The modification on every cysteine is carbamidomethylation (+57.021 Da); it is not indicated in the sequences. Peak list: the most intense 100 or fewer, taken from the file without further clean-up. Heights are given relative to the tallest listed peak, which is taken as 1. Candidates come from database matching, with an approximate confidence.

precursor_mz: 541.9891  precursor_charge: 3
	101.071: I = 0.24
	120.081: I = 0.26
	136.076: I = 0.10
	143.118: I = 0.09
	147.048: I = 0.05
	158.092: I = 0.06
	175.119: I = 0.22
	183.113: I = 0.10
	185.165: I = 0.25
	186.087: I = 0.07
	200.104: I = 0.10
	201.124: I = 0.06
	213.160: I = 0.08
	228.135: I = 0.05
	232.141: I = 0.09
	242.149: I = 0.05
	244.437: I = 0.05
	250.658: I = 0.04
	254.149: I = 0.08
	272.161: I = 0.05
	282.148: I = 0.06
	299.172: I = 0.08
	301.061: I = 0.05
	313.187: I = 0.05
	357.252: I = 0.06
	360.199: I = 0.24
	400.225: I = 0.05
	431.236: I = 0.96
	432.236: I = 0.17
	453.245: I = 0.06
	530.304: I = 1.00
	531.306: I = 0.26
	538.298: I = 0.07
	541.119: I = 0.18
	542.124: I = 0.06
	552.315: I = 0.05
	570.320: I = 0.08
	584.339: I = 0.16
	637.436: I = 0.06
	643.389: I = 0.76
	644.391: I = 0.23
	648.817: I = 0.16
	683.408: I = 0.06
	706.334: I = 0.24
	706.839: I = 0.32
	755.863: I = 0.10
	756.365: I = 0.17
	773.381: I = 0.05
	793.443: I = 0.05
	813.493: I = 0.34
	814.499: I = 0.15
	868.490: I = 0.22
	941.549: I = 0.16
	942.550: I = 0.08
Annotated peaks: 175.119 y1 +R | 232.141 y2 +G | 360.199 y3 +Q | 431.236 y4 +A | 530.304 y5 +V | 643.389 y6 +L | 813.493 y8 +GL | 941.549 y9 +Q | 201.124 b2 +LS | 272.161 b3 +A | 584.339 b6 +LQA | 683.408 b7 +V | 868.490 b9 +QG | 158.092 y1-NH3 | 183.113 b2-H2O | 254.149 b3-H2O | 185.165 LV-CO internal | 186.087 QG internal | 200.104 QA internal | 213.160 LV internal | 228.135 VQ internal | 242.149 LQ internal | 299.172 QAV internal | 313.187 ALQ internal | 101.071 imm. Q | 432.236 y4 isotope | 531.306 y5 isotope | 644.391 y6 isotope | 814.499 y8 isotope | 942.550 y9 isotope
Putative peptide: LSALQAVQGLLVAQGR [very high]
Modifications: none | Molecular formula: C71H126N22O21 | Share of listed intensity explained: 72% | Source protein: Angiotensinogen (AGT, P01019) | Location: 172-187 | Stretches of unproven order: L1-S2, L4-A6

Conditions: Taxonomy: Homo sapiens. Recorded for this sample: material: cerebrospinal fluid; method: label-free nanoLC-MS/MS, Q Exactive DDA Top12. The method of fragmentation was HCD.